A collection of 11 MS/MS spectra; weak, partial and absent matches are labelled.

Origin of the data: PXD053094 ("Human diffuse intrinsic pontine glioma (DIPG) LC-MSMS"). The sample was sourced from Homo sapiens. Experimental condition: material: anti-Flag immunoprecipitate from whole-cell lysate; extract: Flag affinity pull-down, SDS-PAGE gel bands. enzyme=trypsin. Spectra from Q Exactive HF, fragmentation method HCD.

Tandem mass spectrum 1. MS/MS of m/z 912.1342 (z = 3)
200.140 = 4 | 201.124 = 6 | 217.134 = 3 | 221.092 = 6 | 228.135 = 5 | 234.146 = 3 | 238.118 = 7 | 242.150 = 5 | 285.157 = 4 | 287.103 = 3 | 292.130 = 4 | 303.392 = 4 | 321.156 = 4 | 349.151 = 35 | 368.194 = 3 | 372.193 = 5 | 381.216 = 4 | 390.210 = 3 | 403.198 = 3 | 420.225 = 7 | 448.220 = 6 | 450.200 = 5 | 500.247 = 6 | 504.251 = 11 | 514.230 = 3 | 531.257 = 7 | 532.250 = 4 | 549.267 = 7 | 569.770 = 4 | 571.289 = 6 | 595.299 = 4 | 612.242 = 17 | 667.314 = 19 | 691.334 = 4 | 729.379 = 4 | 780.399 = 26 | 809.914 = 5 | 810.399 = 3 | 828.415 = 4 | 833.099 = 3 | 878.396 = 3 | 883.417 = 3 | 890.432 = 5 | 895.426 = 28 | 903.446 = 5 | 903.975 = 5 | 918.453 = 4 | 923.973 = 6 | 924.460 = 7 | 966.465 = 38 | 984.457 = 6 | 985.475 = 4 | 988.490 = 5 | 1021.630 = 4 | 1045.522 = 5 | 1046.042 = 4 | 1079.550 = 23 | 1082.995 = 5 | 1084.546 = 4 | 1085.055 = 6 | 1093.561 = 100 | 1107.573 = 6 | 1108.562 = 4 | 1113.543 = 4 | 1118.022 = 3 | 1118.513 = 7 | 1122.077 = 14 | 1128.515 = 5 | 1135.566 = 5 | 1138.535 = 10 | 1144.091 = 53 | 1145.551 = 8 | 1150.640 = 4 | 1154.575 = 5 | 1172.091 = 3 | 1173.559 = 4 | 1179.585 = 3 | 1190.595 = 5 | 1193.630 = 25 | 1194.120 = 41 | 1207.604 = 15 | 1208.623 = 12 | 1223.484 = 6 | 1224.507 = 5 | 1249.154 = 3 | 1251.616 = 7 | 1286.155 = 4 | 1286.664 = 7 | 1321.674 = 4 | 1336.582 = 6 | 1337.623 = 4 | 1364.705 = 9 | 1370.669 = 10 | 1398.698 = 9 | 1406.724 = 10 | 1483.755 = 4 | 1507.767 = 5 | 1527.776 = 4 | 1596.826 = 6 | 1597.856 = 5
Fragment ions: y4 390.21, y5 504.25, y6 667.31, y7 780.40, y8 895.43, y9 966.47, y10 1079.55, y11 1207.60, y12 1370.67, y13 1483.76, y14 1596.83, y16++ 923.97, y17++ 988.49, y19++ 1093.56, y20++ 1144.09, y21++ 1193.63, y23++ 1286.16, b2 221.09, b3 349.15, b4 448.22, b5 549.27, b10 1138.54, b11 1251.62, b12 1364.71, b13 1527.78, y8-NH3 878.40, y11-H2O++ 595.30, y19-H2O++ 1084.55, y19-NH3++ 1085.06, y20-NH3++ 1135.57, b5-H2O 531.26, a3 321.16, a4 420.23, internal QV-CO 200.14, internal VT 201.12, internal QV 228.14, internal QL 242.15, internal GQV 285.16, internal YQ 292.13, y23++ isotope 1286.66
Peptide: YGQVTPLEIDILYQLADLYNASGR + a sodium ion in place of a proton (+21.982 Da) (site open)
Estimated confidence: 90%

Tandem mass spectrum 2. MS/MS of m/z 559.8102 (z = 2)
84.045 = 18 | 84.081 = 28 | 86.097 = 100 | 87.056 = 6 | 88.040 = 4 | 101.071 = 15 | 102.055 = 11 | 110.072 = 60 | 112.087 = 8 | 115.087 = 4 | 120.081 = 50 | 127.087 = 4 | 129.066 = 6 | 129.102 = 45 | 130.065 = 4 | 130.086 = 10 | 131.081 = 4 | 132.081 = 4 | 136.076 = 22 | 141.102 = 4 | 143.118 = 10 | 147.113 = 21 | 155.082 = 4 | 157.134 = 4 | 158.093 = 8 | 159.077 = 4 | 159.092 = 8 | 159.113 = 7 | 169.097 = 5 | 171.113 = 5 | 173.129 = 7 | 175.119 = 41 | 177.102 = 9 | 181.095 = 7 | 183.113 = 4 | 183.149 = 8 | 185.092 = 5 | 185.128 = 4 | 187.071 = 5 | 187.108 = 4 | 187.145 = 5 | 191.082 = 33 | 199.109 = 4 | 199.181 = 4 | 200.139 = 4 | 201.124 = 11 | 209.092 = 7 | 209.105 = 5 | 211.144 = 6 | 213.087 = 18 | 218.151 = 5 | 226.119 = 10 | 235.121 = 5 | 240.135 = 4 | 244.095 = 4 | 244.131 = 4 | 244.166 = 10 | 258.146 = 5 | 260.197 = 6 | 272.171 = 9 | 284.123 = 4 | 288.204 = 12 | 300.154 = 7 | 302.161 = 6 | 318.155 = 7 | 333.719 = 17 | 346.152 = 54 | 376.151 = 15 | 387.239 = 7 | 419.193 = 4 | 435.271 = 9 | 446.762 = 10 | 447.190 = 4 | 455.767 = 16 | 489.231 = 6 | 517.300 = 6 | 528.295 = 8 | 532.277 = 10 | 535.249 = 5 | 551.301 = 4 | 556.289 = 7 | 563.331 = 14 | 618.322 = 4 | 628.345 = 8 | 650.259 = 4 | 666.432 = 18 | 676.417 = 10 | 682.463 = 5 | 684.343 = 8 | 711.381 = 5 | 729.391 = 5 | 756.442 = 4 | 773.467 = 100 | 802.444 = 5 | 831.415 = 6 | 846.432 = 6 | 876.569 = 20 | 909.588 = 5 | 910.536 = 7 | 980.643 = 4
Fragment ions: y1 175.12, y2 288.20, y3 435.27, y4 563.33, y5 676.42, y6 773.47, y6++ 387.24, y7 910.54, y7++ 455.77, b2 209.09, b3 346.15, b5 556.29, b6 684.34, b7 831.42, y1-NH3 158.09, y6-NH3 756.44, b2-H2O 191.08, a1 84.05, a2 181.10, a3 318.16, a5 528.30, precursor-NH3++ 551.30, internal PL-CO 183.15, internal PL 211.14, internal PH 235.12, L/I immonium 86.10, Q immonium 101.07, E immonium 102.06, H immonium 110.07, R-NH3 immonium 112.09, F immonium 120.08
Peptide: [-18.0106]-EPHPLQFLR
Estimated confidence: 65%

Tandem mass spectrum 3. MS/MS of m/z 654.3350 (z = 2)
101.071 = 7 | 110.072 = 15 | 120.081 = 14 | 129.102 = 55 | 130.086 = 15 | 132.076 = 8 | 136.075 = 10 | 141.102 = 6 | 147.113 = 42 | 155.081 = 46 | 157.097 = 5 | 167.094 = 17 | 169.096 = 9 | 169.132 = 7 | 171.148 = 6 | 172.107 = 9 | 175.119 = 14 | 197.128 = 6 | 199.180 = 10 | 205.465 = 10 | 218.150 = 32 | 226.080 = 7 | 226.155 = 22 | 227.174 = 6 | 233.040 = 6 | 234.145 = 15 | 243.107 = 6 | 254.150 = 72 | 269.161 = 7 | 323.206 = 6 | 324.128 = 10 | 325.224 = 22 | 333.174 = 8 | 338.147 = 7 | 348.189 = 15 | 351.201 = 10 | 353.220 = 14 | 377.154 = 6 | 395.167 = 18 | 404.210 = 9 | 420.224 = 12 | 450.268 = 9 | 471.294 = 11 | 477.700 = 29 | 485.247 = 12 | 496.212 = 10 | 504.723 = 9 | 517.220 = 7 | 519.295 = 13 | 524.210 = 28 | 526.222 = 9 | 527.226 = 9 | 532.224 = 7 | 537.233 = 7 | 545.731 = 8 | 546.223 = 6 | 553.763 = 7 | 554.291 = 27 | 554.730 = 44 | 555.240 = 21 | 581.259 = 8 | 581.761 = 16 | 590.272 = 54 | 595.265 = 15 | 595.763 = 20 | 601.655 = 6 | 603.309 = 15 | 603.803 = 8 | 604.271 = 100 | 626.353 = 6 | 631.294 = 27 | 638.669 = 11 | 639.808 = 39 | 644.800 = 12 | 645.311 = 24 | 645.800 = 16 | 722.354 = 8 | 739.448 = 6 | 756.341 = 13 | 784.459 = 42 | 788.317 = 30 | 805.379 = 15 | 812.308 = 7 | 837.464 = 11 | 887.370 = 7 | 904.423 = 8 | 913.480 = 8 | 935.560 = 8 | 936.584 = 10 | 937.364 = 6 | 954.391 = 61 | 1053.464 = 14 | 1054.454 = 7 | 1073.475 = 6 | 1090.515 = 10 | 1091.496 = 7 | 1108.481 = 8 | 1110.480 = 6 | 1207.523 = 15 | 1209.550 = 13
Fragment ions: y1 147.11, y2 218.15, y3 333.17, y4 404.21, y8 784.46, b3 395.17, b4 524.21, b7 805.38, b10 1090.52, y1-H2O 129.10, y1-NH3 130.09, b3-H2O 377.15, a4 496.21, H immonium 110.07
Peptide: [+57.0215]-EAHEPLAVADAK
Estimated confidence: 65%

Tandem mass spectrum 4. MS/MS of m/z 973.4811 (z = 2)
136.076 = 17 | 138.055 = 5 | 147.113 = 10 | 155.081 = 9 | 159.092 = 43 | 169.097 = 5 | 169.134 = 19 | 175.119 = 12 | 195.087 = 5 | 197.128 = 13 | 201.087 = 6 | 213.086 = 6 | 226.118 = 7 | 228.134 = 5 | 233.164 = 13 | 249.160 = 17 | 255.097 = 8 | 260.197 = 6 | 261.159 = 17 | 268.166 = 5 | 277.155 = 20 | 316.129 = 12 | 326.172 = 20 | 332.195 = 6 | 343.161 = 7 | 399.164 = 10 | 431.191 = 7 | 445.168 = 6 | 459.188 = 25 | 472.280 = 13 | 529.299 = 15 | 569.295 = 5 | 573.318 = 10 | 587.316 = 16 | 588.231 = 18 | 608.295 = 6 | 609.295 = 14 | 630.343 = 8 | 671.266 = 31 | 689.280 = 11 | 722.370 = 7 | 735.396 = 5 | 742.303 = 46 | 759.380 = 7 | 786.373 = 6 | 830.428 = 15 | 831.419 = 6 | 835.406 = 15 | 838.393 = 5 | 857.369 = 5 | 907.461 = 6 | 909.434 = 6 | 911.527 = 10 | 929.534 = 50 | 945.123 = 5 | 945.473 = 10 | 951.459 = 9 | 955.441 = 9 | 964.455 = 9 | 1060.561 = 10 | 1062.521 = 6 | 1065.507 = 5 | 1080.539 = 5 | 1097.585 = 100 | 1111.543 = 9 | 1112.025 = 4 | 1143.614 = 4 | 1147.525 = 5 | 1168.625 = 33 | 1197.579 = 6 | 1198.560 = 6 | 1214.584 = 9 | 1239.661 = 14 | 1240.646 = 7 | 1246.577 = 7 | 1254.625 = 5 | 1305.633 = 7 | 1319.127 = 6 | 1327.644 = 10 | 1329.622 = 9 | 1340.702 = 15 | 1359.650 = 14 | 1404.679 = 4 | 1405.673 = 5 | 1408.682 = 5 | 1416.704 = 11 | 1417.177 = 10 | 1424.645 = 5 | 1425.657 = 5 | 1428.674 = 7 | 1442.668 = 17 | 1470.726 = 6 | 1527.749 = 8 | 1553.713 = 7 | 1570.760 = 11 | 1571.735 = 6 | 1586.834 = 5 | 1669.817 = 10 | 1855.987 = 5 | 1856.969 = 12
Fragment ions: y1 147.11, y2 261.16, y3 332.20, y6 587.32, y12 1327.64, y13 1442.67, y14 1570.76, y15 1669.82, y15++ 835.41, b2 277.16, b7 857.37, b10 1246.58, b11 1359.65, y6-H2O 569.30, y13-H2O 1424.65, y13-NH3 1425.66, y14-NH3 1553.71, a2 249.16, precursor-H2O++ 964.46, Y immonium 136.08
Peptide: YLVQDTDEFILPTGANK plus a sodium ion in place of a proton (+21.982 Da), site not determined
Estimated confidence: 90%

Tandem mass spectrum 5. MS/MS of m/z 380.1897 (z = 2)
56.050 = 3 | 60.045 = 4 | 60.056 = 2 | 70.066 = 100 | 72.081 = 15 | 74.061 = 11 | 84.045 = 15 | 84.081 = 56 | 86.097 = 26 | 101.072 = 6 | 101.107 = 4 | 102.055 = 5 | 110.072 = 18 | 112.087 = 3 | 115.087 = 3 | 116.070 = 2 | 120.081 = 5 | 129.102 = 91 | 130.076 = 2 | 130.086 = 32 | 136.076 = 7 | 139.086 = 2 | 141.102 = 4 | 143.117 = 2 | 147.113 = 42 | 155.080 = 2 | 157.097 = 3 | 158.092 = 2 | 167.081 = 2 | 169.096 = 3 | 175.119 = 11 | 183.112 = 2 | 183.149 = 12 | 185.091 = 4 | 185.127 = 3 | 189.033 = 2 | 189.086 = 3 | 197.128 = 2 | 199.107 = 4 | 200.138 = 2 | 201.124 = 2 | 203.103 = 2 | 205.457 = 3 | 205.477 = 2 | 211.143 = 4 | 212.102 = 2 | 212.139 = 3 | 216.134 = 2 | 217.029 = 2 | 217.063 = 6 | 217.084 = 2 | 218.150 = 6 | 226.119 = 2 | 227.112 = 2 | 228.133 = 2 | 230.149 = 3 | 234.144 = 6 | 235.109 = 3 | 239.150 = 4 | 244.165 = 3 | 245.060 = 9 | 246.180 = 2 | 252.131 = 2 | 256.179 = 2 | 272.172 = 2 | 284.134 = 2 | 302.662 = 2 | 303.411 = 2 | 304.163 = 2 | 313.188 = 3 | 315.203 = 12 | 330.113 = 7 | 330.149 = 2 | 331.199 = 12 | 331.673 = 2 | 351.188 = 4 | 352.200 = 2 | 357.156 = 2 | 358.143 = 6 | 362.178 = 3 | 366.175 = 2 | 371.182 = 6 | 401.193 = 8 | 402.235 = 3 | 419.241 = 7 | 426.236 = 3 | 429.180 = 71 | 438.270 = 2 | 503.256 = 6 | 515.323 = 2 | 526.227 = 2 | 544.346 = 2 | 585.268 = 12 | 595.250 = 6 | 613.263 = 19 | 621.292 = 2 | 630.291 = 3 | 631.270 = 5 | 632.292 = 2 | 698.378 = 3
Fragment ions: y1 147.11, y2 234.14, y3 331.20, y4 402.24, y5 515.32, b2 245.06, b3 358.14, b4 429.18, b5 526.23, b6 613.26, y1-H2O 129.10, y1-NH3 130.09, y2-H2O 216.13, y3-H2O 313.19, b6-H2O 595.25, a2 217.06, a3 330.15, a6 585.27, precursor-H2O++ 371.18, internal AP-CO 141.10, internal PS-CO 157.10, internal PS-H2O 167.08, internal AP 169.10, internal PS 185.09, internal LA 185.13, S immonium 60.05, P immonium 70.07, K-NH3 immonium 84.08, L/I immonium 86.10, K immonium 101.11
Peptide: M[+15.9949]D[-18.0106]LAPSK
Estimated confidence: 90%
Modifications: oxidation on M1 and dehydration on D2
Formula: C32H54N8O11S
Monoisotopic mass: 758.3633 Da
Bond coverage: 5 of 6
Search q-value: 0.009

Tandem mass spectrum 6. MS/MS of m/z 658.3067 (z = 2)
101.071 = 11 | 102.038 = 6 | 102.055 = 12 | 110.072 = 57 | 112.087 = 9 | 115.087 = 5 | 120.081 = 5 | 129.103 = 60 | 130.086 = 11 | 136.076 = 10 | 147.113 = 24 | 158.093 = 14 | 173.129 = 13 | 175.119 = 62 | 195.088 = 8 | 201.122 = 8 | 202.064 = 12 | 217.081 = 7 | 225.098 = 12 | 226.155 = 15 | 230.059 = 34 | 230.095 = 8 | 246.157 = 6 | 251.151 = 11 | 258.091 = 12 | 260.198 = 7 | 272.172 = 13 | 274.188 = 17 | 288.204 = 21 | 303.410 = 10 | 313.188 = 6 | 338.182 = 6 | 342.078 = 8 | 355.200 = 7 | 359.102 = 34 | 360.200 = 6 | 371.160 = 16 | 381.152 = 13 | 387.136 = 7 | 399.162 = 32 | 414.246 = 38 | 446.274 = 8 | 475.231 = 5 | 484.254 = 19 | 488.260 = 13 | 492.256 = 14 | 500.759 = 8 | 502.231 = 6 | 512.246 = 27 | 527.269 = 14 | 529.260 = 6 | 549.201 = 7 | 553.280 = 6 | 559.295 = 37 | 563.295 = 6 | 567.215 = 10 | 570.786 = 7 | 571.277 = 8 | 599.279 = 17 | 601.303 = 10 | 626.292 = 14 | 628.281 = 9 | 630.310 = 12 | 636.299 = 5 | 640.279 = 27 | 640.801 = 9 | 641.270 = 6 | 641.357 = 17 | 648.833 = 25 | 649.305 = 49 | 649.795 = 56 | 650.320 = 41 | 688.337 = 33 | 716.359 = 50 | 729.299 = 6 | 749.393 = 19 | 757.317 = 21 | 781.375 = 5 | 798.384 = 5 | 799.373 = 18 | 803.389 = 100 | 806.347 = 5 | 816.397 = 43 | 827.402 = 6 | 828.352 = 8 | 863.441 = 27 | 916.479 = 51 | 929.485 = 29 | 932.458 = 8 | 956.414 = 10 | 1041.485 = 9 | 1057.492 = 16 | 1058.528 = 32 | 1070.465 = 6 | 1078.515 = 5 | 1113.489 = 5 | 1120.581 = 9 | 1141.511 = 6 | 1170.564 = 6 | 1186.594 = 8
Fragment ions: no ion series assigned
Peptide: no confident match

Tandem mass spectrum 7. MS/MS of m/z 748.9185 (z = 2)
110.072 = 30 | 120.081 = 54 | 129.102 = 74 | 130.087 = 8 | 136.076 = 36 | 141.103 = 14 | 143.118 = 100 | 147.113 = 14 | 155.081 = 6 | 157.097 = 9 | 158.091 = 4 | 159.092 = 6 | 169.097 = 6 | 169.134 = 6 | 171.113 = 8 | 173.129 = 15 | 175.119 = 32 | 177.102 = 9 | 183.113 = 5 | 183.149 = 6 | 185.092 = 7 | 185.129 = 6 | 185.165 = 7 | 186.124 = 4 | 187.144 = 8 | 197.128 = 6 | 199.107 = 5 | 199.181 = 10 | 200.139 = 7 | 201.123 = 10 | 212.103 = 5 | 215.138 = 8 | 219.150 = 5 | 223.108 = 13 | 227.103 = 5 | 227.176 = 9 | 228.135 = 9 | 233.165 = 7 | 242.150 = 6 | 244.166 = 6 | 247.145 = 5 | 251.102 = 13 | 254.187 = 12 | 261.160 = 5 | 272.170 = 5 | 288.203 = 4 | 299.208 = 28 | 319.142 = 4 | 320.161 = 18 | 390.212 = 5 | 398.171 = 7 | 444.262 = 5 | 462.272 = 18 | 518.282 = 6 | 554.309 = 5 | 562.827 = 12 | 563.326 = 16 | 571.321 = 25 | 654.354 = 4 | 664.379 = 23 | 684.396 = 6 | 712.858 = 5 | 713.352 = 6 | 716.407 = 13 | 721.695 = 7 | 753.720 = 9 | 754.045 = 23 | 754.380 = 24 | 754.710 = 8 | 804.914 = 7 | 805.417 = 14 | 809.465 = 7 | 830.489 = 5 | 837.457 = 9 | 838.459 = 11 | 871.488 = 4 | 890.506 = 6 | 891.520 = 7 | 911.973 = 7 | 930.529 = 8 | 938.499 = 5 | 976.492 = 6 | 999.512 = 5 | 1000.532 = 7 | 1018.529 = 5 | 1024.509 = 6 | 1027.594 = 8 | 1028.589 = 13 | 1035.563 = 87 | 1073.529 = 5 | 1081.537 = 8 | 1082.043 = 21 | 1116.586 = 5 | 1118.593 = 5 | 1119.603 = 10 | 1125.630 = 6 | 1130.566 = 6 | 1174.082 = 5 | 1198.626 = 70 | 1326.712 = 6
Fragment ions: y1 175.12, y2 288.20, y6 809.47, y8 1035.56, y8++ 518.28, y9 1198.63, y10 1326.71, b1 171.11, b2 299.21, b3 462.27, y1-NH3 158.09, y8-NH3 1018.53, b3-H2O 444.26, a1 143.12, F immonium 120.08, Y immonium 136.08
Peptide: [+57.0215]-IKYPENFFLLR
Estimated confidence: 85%
Modifications: carbamidomethylation on the N-terminus
Formula: C73H109N17O17
Monoisotopic mass: 1495.8187 Da
Bond coverage: 6 of 10
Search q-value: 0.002

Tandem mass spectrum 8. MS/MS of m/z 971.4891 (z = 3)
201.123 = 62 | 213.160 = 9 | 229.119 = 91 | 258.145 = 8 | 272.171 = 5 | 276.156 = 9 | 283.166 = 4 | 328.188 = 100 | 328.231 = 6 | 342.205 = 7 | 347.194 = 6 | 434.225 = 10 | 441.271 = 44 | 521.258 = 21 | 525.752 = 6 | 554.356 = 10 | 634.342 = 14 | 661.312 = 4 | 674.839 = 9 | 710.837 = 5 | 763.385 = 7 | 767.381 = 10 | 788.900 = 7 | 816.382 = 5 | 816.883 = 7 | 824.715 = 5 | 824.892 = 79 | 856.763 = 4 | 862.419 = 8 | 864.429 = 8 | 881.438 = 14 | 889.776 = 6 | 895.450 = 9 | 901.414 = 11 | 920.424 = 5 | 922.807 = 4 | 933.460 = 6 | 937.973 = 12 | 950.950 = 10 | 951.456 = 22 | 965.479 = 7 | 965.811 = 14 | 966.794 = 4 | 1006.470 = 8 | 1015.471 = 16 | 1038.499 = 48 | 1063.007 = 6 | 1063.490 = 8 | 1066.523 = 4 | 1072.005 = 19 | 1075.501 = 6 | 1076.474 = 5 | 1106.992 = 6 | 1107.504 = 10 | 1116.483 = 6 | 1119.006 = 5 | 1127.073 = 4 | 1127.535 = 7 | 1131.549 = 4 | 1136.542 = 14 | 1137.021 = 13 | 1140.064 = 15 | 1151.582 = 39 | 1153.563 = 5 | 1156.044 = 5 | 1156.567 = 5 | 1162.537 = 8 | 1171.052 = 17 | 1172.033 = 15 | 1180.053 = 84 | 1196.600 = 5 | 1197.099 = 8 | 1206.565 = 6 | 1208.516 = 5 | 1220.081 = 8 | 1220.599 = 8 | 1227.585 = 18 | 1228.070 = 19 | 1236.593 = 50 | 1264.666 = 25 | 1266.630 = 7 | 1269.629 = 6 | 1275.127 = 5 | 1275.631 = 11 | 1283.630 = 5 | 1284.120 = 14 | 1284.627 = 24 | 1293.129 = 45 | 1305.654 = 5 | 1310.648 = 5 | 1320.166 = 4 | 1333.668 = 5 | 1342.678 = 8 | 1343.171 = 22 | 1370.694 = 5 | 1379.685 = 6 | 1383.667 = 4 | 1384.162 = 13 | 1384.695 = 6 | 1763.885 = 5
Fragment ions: y2 276.16, y3 347.19, y4 434.23, y5 521.26, y6 634.34, y7 763.39, y8 864.43, y9 951.46, y10 1038.50, y11 1151.58, y12 1264.67, y13 1379.69, y17 1763.89, y19++ 1015.47, y20++ 1072.01, y21++ 1136.54, y22++ 1180.05, y23++ 1236.59, y24++ 1293.13, y25++ 1342.68, y25+++ 895.45, b2 229.12, b3 328.19, b4 441.27, b5 554.36, y2-H2O 258.15, y9-H2O 933.46, y19-H2O++ 1006.47, y20-H2O++ 1063.01, y21-H2O++ 1127.54, y22-H2O++ 1171.05, y23-H2O++ 1227.59, y23-NH3++ 1228.07, y24-H2O++ 1284.12, y24-NH3++ 1284.63, y25-H2O++ 1333.67, a2 201.12, precursor-H2O+++ 965.48, precursor-NH3+++ 965.81, internal LV 213.16, internal DII 342.21, y25++ isotope 1343.17
Peptide: DLVLLSEIEVAQANDIISSTEISSAEK with a potassium ion in place of a proton (+37.956 Da); the site is not settled
Estimated confidence: 90%

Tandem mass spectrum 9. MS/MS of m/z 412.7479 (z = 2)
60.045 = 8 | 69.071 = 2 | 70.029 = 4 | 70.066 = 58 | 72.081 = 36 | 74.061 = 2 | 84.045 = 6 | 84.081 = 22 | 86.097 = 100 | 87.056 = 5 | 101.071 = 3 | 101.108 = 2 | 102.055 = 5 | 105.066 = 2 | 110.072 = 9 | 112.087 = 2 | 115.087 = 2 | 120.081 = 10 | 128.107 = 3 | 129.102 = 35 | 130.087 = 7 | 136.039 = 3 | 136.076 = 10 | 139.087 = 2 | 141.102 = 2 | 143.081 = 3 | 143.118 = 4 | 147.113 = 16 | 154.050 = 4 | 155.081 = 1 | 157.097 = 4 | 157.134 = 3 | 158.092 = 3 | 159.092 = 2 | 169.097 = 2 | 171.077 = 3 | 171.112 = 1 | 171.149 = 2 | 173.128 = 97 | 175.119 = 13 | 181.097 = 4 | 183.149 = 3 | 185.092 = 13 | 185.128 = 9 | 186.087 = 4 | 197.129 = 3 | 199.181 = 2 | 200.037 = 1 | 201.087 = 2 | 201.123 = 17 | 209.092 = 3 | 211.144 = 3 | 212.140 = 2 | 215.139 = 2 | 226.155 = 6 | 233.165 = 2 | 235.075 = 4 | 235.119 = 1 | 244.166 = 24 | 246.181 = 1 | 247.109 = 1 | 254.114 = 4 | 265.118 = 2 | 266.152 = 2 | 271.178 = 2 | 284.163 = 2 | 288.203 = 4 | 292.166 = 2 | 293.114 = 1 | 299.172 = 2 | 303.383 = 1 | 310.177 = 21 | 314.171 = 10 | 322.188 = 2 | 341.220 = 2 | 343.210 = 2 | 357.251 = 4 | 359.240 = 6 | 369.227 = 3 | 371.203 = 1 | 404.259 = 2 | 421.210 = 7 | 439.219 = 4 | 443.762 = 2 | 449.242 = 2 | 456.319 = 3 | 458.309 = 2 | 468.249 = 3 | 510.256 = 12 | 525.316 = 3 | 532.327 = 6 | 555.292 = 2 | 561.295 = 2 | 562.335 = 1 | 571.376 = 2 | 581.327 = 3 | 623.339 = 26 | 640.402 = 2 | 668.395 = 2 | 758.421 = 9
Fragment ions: y1 147.11, y2 244.17, y3 357.25, y5 571.38, y6 640.40, y7++ 369.23, b2 185.09, b3 254.11, b5 468.25, b6 581.33, y1-H2O 129.10, y1-NH3 130.09, y2-H2O 226.16, a1 60.05, a2 157.10, internal S[-18.0106]TL-H2O 266.15, internal S[-18.0106]TL 284.16, P immonium 70.07, T immonium 74.06, K-NH3 immonium 84.08, L/I immonium 86.10, K immonium 101.11
Peptide: SPS[-18.0106]TLLPK
Estimated confidence: 45%
Also possible: SPST[-18.0106]LLPK 10%

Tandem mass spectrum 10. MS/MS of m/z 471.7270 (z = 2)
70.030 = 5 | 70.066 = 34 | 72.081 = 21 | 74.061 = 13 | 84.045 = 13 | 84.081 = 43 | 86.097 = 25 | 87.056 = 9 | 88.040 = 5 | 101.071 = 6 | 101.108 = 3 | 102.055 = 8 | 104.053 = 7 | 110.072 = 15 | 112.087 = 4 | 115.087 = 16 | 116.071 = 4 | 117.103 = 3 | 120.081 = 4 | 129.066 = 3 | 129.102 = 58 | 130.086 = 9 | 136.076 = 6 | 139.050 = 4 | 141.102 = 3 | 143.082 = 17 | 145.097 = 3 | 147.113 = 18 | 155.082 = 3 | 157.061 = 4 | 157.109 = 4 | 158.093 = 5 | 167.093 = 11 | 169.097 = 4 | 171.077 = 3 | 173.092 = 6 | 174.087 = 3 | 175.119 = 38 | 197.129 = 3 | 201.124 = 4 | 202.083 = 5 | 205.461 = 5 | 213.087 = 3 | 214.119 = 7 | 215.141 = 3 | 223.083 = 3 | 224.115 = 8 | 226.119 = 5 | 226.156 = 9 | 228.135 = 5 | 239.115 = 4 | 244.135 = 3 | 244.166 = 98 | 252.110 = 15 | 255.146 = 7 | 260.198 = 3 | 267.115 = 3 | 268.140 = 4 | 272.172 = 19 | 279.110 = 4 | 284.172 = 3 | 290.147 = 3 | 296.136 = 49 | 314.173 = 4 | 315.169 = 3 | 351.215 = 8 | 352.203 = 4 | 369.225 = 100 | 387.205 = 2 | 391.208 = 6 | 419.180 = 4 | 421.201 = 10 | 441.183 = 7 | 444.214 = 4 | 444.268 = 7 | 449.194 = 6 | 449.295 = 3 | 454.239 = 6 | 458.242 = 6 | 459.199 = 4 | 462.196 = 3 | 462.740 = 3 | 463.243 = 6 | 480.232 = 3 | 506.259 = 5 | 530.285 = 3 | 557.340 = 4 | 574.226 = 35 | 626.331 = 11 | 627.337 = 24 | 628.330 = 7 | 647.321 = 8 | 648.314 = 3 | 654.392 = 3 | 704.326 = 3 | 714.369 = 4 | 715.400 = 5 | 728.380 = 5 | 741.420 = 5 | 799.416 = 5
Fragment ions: y1 175.12, y2 272.17, y3 369.23, y5 647.32, b2 296.14, b3 459.20, b4 574.23, y1-H2O 157.11, y1-NH3 158.09, y2-NH3 255.15, y3-H2O 351.22, a2 268.14, P immonium 70.07, T immonium 74.06, D immonium 88.04, H immonium 110.07, R-NH3 immonium 112.09, Y immonium 136.08
Peptide: [+57.0215]-THYDPPR
Estimated confidence: 45%
Also possible: TH[+57.0215]YDPPR 5%

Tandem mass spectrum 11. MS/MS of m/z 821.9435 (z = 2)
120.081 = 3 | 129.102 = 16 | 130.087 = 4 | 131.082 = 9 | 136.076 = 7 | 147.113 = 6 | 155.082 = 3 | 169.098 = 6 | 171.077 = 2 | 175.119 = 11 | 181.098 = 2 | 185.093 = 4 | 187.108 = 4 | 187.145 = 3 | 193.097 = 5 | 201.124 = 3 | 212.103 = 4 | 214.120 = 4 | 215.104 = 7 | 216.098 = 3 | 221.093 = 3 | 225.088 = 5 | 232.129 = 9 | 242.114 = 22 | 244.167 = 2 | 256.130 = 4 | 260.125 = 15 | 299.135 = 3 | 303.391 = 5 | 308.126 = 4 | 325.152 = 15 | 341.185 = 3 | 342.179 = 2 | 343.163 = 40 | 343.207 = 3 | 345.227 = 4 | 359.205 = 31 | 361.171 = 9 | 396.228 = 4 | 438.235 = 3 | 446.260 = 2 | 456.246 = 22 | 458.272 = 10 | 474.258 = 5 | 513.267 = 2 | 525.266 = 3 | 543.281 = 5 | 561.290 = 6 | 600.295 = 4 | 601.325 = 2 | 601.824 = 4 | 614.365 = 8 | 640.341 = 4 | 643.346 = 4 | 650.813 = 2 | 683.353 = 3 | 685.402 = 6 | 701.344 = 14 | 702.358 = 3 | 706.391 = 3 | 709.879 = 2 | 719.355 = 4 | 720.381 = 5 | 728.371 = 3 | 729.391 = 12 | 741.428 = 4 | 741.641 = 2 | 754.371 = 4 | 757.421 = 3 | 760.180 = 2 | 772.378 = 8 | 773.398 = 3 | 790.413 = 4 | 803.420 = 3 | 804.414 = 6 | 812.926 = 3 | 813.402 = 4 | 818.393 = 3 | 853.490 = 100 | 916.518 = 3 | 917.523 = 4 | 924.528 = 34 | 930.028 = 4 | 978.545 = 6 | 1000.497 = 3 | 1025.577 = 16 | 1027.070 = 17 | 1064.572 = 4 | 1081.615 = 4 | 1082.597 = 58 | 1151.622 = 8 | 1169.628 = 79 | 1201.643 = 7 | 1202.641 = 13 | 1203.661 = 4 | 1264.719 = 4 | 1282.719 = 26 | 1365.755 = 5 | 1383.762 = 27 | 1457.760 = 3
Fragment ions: y1 175.12, y3 359.21, y4 458.27, y6 614.37, y7 685.40, y9 853.49, y10 924.53, y11 1025.58, y12 1082.60, y13 1169.63, y14 1282.72, y15 1383.76, b2 260.13, b3 361.17, b4 474.26, b5 561.29, b7 719.36, y3-NH3 342.18, y13-H2O 1151.62, y14-H2O 1264.72, y15-H2O 1365.76, b2-H2O 242.11, b3-H2O 343.16, b4-H2O 456.25, b5-H2O 543.28, b6-H2O 600.30, b7-H2O 701.34, b8-H2O 772.38, a1 131.08, a2 232.13, a4 446.26, internal AP 169.10, internal PS 185.09, internal LS 201.12, internal TAPA 341.19, internal PAAGV 396.23
Peptide: [+57.0215]-TTTLSGTAPAAGVVPSR
Estimated confidence: 60%